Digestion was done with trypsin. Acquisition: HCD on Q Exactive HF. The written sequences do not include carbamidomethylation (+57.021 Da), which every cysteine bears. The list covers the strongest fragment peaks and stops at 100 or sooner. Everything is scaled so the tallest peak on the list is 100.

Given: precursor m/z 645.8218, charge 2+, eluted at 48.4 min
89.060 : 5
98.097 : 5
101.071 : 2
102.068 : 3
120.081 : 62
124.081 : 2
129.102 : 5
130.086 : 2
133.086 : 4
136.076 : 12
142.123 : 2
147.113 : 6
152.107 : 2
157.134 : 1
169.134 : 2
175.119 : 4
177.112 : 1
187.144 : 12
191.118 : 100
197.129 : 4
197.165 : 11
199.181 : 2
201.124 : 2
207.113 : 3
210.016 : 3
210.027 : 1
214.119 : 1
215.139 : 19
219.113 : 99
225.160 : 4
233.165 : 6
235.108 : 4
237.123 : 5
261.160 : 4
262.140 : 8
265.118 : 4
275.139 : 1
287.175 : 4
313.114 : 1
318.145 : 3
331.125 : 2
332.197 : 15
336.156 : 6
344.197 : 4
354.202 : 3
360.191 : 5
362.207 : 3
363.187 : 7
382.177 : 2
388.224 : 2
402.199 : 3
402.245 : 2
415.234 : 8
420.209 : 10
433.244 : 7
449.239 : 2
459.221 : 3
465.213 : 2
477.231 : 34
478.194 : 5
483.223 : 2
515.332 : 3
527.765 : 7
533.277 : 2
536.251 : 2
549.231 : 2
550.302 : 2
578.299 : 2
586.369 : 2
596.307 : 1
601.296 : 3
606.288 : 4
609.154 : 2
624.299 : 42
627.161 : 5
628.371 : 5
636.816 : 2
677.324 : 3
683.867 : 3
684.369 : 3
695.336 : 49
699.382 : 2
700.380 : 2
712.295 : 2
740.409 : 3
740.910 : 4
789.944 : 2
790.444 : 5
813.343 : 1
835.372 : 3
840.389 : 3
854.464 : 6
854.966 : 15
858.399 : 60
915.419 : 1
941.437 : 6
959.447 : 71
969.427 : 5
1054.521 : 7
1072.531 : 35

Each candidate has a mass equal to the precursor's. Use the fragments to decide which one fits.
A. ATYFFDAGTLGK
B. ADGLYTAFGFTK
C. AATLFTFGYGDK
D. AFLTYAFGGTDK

Candidate D, AFLTYAFGGTDK. b and y ion matches: 3 for A, 1 for B, 2 for C and 14 for D.

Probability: 0.99
Fragment ions: 147.113 y1, 262.140 y2, 363.187 y3, 420.209 y4, 477.231 y5, 624.299 y6, 695.336 y7, 858.399 y8, 959.447 y9, 1072.531 y10, 219.113 b2, 332.197 b3, 433.244 b4, 596.307 b5, 129.102 y1-H2O, 130.086 y1-NH3, 402.199 y4-H2O, 459.221 y5-H2O, 606.288 y6-H2O, 677.324 y7-H2O, 840.389 y8-H2O, 941.437 y9-H2O, 1054.521 y10-H2O, 527.765 y10-H2O++, 601.296 y11-H2O++, 415.234 b4-H2O, 578.299 b5-H2O, 191.118 a2, 636.816 prec-H2O++, 187.144 int LT-CO, 197.129 int LT-H2O, 207.113 int YA-CO, 215.139 int LT, 233.165 int FL-CO, 235.108 int YA, 237.123 int TY-CO, 261.160 int FL, 265.118 int TY, 318.145 int TYA-H2O, 331.125 int GGTD, 336.156 int TYA, 344.197 int FLT-H2O, 362.207 int FLT, 382.177 int YAF, 449.239 int LTYA, 483.223 int TYAF, 120.081 imm. F, 136.076 imm. Y